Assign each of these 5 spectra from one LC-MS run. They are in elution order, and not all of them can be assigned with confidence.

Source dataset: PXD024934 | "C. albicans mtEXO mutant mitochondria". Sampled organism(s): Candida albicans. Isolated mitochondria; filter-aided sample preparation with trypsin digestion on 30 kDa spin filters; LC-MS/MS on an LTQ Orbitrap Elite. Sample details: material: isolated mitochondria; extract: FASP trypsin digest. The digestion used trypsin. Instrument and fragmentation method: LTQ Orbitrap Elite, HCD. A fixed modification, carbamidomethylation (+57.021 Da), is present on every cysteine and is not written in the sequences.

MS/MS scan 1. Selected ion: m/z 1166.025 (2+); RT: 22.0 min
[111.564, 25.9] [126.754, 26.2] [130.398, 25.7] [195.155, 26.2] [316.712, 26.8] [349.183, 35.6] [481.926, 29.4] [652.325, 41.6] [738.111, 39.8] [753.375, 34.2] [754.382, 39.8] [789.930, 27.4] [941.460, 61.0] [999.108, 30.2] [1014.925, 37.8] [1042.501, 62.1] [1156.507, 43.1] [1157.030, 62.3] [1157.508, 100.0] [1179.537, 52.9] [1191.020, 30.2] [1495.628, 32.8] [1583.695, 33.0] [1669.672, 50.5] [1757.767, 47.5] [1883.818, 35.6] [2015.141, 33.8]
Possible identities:
1. TSINSASSSDSNHTSTTTTTSSR as its M+1 isotope (70%)
2. TSINSASSSDSN(deam)HTSTTTTTSSR (20%)
The 1 Da shift has two readings: isotope or deamidation.
Assigned peaks under the best match:
[111.564, 25.9][?] [126.754, 26.2][?] [130.398, 25.7][?] [195.155, 26.2][?] [316.712, 26.8][?] [349.183, 35.6][y_3] [481.926, 29.4][?] [652.325, 41.6][y_6] [738.111, 39.8][?] [753.375, 34.2][y_7] [754.382, 39.8][y_7 M+1] [789.930, 27.4][?] [941.460, 61.0][y_9] [999.108, 30.2][?] [1014.925, 37.8][y_20++] [1042.501, 62.1][y_10] [1156.507, 43.1][parent-H2O++] [1157.030, 62.3][?] [1157.508, 100.0][?] [1179.537, 52.9][?] [1191.020, 30.2][?] [1495.628, 32.8][?] [1583.695, 33.0][?] [1669.672, 50.5][?] [1757.767, 47.5][?] [1883.818, 35.6][?] [2015.141, 33.8][?]

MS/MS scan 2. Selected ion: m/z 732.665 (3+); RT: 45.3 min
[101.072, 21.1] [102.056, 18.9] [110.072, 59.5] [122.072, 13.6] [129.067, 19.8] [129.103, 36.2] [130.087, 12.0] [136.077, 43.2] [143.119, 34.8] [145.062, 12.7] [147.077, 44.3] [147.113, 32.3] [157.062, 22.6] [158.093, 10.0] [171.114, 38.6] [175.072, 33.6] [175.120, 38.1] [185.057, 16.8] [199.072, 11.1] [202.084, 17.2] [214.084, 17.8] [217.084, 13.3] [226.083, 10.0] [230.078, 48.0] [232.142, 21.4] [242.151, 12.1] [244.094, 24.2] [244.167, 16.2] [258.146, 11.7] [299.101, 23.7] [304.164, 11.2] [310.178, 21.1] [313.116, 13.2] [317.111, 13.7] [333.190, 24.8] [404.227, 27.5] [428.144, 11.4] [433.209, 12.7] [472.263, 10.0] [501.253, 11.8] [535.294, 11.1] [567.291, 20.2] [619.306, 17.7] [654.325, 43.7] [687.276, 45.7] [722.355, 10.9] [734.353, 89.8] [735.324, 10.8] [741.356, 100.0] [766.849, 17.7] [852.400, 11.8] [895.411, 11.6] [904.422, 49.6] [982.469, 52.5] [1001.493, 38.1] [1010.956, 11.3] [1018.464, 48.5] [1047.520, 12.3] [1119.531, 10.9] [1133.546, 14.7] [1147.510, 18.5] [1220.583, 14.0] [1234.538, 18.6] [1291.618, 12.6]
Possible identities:
1. SSSGSSGISYYHPYTSSHYK as its M+1 isotope (90%)
Calculated mass: 2193.9603 Da | Backbone bonds with an ion: 8 of 19
Assigned peaks:
[101.072, 21.1][?] [102.056, 18.9][?] [110.072, 59.5][immonium H] [122.072, 13.6][?] [129.067, 19.8][?] [129.103, 36.2][y_1-H2O] [130.087, 12.0][y_1-NH3] [136.077, 43.2][immonium Y] [143.119, 34.8][?] [145.062, 12.7][?] [147.077, 44.3][a_2] [147.113, 32.3][y_1] [157.062, 22.6][b_2-H2O] [158.093, 10.0][?] [171.114, 38.6][?] [175.072, 33.6][b_2] [175.120, 38.1][?] [185.057, 16.8][?] [199.072, 11.1][?] [202.084, 17.2][?] [214.084, 17.8][?] [217.084, 13.3][?] [226.083, 10.0][?] [230.078, 48.0][?] [232.142, 21.4][?] [242.151, 12.1][?] [244.094, 24.2][b_3-H2O] [244.167, 16.2][?] [258.146, 11.7][internal SGI] [299.101, 23.7][?] [304.164, 11.2][?] [310.178, 21.1][y_2] [313.116, 13.2][?] [317.111, 13.7][?] [333.190, 24.8][?] [404.227, 27.5][?] [428.144, 11.4][?] [433.209, 12.7][?] [472.263, 10.0][?] [501.253, 11.8][?] [535.294, 11.1][?] [567.291, 20.2][?] [619.306, 17.7][?] [654.325, 43.7][?] [687.276, 45.7][?] [722.355, 10.9][y_6] [734.353, 89.8][?] [735.324, 10.8][?] [741.356, 100.0][?] [766.849, 17.7][y_12++] [852.400, 11.8][?] [895.411, 11.6][y_15++] [904.422, 49.6][?] [982.469, 52.5][y_8] [1001.493, 38.1][?] [1010.956, 11.3][y_18++] [1018.464, 48.5][?] [1047.520, 12.3][?] [1119.531, 10.9][y_9] [1133.546, 14.7][?] [1147.510, 18.5][?] [1220.583, 14.0][?] [1234.538, 18.6][?] [1291.618, 12.6][?]

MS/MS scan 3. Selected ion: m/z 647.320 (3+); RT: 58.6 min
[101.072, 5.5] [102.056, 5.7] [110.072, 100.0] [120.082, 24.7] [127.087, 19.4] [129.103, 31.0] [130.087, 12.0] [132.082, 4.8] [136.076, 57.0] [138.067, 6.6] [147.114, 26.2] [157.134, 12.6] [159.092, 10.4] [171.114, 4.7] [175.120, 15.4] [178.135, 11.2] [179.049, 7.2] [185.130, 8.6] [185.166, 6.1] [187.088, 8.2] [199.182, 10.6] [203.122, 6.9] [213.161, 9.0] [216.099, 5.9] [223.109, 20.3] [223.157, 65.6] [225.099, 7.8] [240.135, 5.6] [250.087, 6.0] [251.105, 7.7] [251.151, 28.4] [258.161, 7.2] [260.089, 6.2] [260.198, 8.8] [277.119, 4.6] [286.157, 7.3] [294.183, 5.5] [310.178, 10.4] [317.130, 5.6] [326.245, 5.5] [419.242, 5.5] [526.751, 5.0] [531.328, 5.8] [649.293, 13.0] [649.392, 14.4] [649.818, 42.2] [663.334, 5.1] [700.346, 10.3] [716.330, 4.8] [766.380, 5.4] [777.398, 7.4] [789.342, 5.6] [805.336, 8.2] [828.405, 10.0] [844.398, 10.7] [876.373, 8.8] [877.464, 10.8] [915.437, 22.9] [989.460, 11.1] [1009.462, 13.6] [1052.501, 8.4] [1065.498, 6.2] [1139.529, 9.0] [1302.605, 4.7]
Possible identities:
1. HIGSIGAYSHSQGASYFR as its M+2 isotope (90%)
Calculated mass: 1936.9180 Da | Backbone bonds with an ion: 8 of 17
Assigned peaks:
[101.072, 5.5][immonium Q] [102.056, 5.7][?] [110.072, 100.0][immonium H] [120.082, 24.7][immonium F] [127.087, 19.4][?] [129.103, 31.0][?] [130.087, 12.0][?] [132.082, 4.8][?] [136.076, 57.0][immonium Y] [138.067, 6.6][?] [147.114, 26.2][?] [157.134, 12.6][?] [159.092, 10.4][?] [171.114, 4.7][internal IG] [175.120, 15.4][y_1] [178.135, 11.2][?] [179.049, 7.2][?] [185.130, 8.6][?] [185.166, 6.1][?] [187.088, 8.2][?] [199.182, 10.6][?] [203.122, 6.9][?] [213.161, 9.0][?] [216.099, 5.9][internal SQ] [223.109, 20.3][internal YS-CO] [223.157, 65.6][a_2] [225.099, 7.8][internal SH] [240.135, 5.6][?] [250.087, 6.0][?] [251.105, 7.7][internal YS] [251.151, 28.4][b_2] [258.161, 7.2][?] [260.089, 6.2][?] [260.198, 8.8][?] [277.119, 4.6][?] [286.157, 7.3][?] [294.183, 5.5][?] [310.178, 10.4][?] [317.130, 5.6][?] [326.245, 5.5][?] [419.242, 5.5][?] [526.751, 5.0][y_9++] [531.328, 5.8][?] [649.293, 13.0][?] [649.392, 14.4][?] [649.818, 42.2][?] [663.334, 5.1][?] [700.346, 10.3][y_6] [716.330, 4.8][?] [766.380, 5.4][?] [777.398, 7.4][?] [789.342, 5.6][?] [805.336, 8.2][?] [828.405, 10.0][y_7] [844.398, 10.7][y_16++] [876.373, 8.8][?] [877.464, 10.8][?] [915.437, 22.9][y_8] [989.460, 11.1][?] [1009.462, 13.6][?] [1052.501, 8.4][y_9] [1065.498, 6.2][?] [1139.529, 9.0][y_10] [1302.605, 4.7][y_11]

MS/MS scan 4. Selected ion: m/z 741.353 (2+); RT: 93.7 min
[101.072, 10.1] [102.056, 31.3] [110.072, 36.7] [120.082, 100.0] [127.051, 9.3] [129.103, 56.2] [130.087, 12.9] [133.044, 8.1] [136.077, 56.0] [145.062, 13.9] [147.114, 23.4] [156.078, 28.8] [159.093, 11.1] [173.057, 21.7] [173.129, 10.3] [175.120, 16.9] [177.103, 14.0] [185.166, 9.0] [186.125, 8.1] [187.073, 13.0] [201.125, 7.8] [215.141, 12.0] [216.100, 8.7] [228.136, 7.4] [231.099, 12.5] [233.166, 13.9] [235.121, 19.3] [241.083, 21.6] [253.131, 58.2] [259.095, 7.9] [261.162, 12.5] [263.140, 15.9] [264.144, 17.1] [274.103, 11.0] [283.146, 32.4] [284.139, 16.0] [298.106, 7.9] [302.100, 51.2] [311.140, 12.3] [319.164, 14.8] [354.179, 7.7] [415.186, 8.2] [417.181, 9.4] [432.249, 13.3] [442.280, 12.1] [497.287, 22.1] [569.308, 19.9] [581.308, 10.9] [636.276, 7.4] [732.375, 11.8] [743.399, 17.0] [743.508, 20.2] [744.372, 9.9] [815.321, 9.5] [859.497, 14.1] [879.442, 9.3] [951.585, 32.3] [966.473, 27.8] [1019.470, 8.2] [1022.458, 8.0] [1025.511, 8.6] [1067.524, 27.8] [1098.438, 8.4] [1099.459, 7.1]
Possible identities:
1. N(deam)GELTSFYHLGDK (98%)
Calculated mass: 1480.6834 Da | Backbone bonds with an ion: 10 of 12
Assigned peaks:
[101.072, 10.1][?] [102.056, 31.3][immonium E] [110.072, 36.7][immonium H] [120.082, 100.0][immonium F] [127.051, 9.3][?] [129.103, 56.2][y_1-H2O] [130.087, 12.9][y_1-NH3] [133.044, 8.1][?] [136.077, 56.0][immonium Y] [145.062, 13.9][a_2] [147.114, 23.4][y_1] [156.078, 28.8][?] [159.093, 11.1][?] [173.057, 21.7][b_2] [173.129, 10.3][?] [175.120, 16.9][?] [177.103, 14.0][?] [185.166, 9.0][?] [186.125, 8.1][?] [187.073, 13.0][?] [201.125, 7.8][?] [215.141, 12.0][?] [216.100, 8.7][?] [228.136, 7.4][?] [231.099, 12.5][?] [233.166, 13.9][?] [235.121, 19.3][?] [241.083, 21.6][?] [253.131, 58.2][?] [259.095, 7.9][?] [261.162, 12.5][?] [263.140, 15.9][?] [264.144, 17.1][?] [274.103, 11.0][a_3] [283.146, 32.4][?] [284.139, 16.0][?] [298.106, 7.9][?] [302.100, 51.2][b_3] [311.140, 12.3][?] [319.164, 14.8][y_3] [354.179, 7.7][?] [415.186, 8.2][b_4] [417.181, 9.4][?] [432.249, 13.3][y_4] [442.280, 12.1][?] [497.287, 22.1][?] [569.308, 19.9][y_5] [581.308, 10.9][?] [636.276, 7.4][?] [732.375, 11.8][y_6] [743.399, 17.0][?] [743.508, 20.2][?] [744.372, 9.9][?] [815.321, 9.5][?] [859.497, 14.1][?] [879.442, 9.3][y_7] [951.585, 32.3][?] [966.473, 27.8][y_8] [1019.470, 8.2][?] [1022.458, 8.0][?] [1025.511, 8.6][?] [1067.524, 27.8][y_9] [1098.438, 8.4][?] [1099.459, 7.1][?]

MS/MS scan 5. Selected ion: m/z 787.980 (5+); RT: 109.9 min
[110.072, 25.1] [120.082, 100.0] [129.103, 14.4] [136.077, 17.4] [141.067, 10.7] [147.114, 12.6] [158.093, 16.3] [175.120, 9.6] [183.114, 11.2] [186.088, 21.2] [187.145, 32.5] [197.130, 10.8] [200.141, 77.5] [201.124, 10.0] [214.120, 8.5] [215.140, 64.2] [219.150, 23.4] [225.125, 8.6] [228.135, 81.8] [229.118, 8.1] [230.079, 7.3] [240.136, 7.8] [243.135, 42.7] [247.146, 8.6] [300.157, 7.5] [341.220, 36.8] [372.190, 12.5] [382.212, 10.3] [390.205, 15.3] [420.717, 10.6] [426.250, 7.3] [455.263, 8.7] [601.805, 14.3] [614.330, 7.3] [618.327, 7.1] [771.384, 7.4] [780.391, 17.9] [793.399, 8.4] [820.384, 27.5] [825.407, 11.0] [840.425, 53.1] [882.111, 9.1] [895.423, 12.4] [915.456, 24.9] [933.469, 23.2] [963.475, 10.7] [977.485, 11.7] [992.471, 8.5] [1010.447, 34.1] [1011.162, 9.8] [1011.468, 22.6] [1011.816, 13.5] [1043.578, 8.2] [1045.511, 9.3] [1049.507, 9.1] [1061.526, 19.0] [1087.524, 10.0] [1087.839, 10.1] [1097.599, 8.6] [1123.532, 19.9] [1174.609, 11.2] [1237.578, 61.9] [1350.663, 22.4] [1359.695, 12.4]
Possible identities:
1. ELFVNANDGSNEGIYHESKPFFSVQFHPESTPGPR as its M+2 isotope (65%)
2. ELFVN(deam)ANDGSNEGIYHESKPFFSVQFHPESTPGPR as its M+1 isotope (10%)
3. ELFVNAN(deam)DGSNEGIYHESKPFFSVQFHPESTPGPR as its M+1 isotope (10%)
4. ELFVNANDGSN(deam)EGIYHESKPFFSVQFHPESTPGPR as its M+1 isotope (5%)
The 1 Da shift has two readings: isotope or deamidation.
Assigned peaks under the best match:
[110.072, 25.1][immonium H] [120.082, 100.0][immonium F] [129.103, 14.4][?] [136.077, 17.4][immonium Y] [141.067, 10.7][?] [147.114, 12.6][?] [158.093, 16.3][y_1-NH3] [175.120, 9.6][y_1] [183.114, 11.2][?] [186.088, 21.2][internal NA] [187.145, 32.5][?] [197.130, 10.8][?] [200.141, 77.5][internal VQ-CO] [201.124, 10.0][?] [214.120, 8.5][internal VN] [215.140, 64.2][a_2] [219.150, 23.4][internal FV-CO] [225.125, 8.6][b_2-H2O] [228.135, 81.8][internal VQ] [229.118, 8.1][?] [230.079, 7.3][internal ND] [240.136, 7.8][?] [243.135, 42.7][b_2] [247.146, 8.6][internal FV] [300.157, 7.5][internal EGI] [341.220, 36.8][?] [372.190, 12.5][y_7++] [382.212, 10.3][?] [390.205, 15.3][b_3] [420.717, 10.6][y_8++] [426.250, 7.3][y_4] [455.263, 8.7][?] [601.805, 14.3][?] [614.330, 7.3][y_6] [618.327, 7.1][?] [771.384, 7.4][?] [780.391, 17.9][?] [793.399, 8.4][y_14++] [820.384, 27.5][?] [825.407, 11.0][y_21+++] [840.425, 53.1][y_8] [882.111, 9.1][y_23+++] [895.423, 12.4][?] [915.456, 24.9][y_16++] [933.469, 23.2][?] [963.475, 10.7][?] [977.485, 11.7][y_9] [992.471, 8.5][?] [1010.447, 34.1][?] [1011.162, 9.8][y_27+++] [1011.468, 22.6][?] [1011.816, 13.5][?] [1043.578, 8.2][?] [1045.511, 9.3][?] [1049.507, 9.1][y_28+++] [1061.526, 19.0][?] [1087.524, 10.0][?] [1087.839, 10.1][?] [1097.599, 8.6][?] [1123.532, 19.9][?] [1174.609, 11.2][?] [1237.578, 61.9][?] [1350.663, 22.4][?] [1359.695, 12.4][?]